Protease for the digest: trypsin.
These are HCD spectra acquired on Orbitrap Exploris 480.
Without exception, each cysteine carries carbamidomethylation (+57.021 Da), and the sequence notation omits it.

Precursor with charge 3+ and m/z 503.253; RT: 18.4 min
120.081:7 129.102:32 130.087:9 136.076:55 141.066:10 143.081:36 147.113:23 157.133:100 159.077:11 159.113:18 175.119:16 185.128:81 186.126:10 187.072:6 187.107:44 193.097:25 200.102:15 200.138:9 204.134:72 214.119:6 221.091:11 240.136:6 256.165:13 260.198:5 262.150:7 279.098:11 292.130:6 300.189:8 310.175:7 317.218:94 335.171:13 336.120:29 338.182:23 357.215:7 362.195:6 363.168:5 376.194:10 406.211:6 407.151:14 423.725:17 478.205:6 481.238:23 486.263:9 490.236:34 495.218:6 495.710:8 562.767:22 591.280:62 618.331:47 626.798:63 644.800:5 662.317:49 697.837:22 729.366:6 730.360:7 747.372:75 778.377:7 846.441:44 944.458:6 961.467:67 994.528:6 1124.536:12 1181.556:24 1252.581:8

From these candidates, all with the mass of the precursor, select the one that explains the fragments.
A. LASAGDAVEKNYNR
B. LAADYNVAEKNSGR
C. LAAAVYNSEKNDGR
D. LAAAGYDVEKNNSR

Option D. b and y ions matched in the spectrum: 4 for A, 8 for B, 9 for C and 20 for D.

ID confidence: 99%
Assigned peaks: a2 at 157.133 | b2 at 185.128 | y6 at 747.372 | y8 at 961.467 | y11++ at 626.798 | y10++ at 591.280 | imm Y at 136.076 | b7 at 662.317 | y5 at 618.331 | y7 at 846.441 | internal AA at 143.081 | y4 at 490.236 | internal GYD at 336.120 | internal GY-CO at 193.097 | y10 at 1181.556 | y8++ at 481.238 | y13++ at 697.837 | y9++ at 562.767 | y7++ at 423.725 | y1 at 175.119 | internal AAG at 200.102 | b3 at 256.165 | y9 at 1124.536 | internal GY at 221.091 | internal YD at 279.098 | y3 at 376.194 | y11 at 1252.581 | y2 at 262.150 | internal VEK at 357.215 | y6-H2O at 729.366 | internal AGY at 292.130 | internal AAA at 214.119 | internal AAGY at 363.168